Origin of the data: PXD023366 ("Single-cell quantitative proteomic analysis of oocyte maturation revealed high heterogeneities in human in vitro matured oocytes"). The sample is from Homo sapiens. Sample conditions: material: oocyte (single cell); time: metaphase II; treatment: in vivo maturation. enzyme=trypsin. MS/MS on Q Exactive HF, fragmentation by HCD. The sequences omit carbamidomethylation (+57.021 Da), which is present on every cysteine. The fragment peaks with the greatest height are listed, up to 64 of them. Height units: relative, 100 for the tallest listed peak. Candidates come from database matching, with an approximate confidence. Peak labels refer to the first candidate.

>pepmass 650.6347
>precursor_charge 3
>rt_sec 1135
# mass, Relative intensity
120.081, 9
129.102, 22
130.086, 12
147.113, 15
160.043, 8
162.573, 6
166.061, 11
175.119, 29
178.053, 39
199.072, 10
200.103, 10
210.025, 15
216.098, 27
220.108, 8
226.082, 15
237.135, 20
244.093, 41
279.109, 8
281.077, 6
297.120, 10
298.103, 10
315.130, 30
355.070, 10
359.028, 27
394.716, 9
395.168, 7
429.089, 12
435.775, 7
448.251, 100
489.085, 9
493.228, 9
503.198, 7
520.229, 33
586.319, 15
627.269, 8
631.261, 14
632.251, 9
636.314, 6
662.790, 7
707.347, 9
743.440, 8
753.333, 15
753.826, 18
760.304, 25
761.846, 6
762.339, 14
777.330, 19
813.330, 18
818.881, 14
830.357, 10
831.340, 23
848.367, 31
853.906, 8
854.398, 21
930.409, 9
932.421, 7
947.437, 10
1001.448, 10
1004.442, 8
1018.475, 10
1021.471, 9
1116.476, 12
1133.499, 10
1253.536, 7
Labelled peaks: nothing assigned
Assignment: no reliable match